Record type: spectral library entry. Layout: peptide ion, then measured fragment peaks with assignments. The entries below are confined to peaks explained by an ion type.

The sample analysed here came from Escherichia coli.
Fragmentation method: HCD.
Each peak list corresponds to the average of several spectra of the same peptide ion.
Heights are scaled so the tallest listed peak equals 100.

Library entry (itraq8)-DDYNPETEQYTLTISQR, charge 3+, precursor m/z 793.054
101.072(16) Imm-Q
102.056(11) Imm-E
136.077(55) Imm-Y
175.120(46) y1
303.179(11) y2
305.212(25) intact tag
310.142(26) int. PET-H2O
328.154(11) int. PET
373.186(8) y3-NH3
390.213(28) y3
392.246(13) a1
420.239(24) b1
503.296(17) y4
535.268(43) b2
604.346(37) y5
698.332(25) b3
717.430(23) y6
812.375(100) b4
818.479(43) y7
981.544(33) y8
1038.473(17) b6
1109.597(15) y9
1339.689(10) y11
Confidence: 99%